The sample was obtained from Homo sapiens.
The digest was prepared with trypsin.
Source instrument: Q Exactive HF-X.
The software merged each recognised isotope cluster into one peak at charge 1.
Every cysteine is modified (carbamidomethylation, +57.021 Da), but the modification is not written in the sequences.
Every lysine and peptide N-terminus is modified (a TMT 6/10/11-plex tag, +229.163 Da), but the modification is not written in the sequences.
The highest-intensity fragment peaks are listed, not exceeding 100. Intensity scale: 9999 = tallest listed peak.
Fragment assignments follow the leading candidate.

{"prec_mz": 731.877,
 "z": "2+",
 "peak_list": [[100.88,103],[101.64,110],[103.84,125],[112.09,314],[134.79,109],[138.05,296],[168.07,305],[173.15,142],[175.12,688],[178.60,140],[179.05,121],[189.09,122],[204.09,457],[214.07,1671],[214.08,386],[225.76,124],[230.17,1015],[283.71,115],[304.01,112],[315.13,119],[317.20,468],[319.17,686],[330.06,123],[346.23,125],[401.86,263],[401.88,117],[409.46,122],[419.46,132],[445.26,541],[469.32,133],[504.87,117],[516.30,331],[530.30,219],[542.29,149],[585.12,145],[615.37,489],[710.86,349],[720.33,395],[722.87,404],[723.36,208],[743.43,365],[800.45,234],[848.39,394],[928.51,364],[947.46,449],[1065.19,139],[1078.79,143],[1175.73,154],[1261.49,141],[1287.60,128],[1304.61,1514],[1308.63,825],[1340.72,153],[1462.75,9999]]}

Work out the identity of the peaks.
175.12 → y1+
319.17 → y3+
720.33 → y7+
848.39 → y8+
947.46 → y9+
317.20 → b1+
445.26 → b2+
516.30 → b3+
615.37 → b4+
743.43 → b5+
800.45 → b6+
928.51 → b7+
722.87 → precursor-H2O++
723.36 → precursor-NH3++
1462.75 → precursor+
112.09 → imm R-NH3
230.17 → whole tag

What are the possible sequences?
  SQAVQGQSEGSR [high, 99%]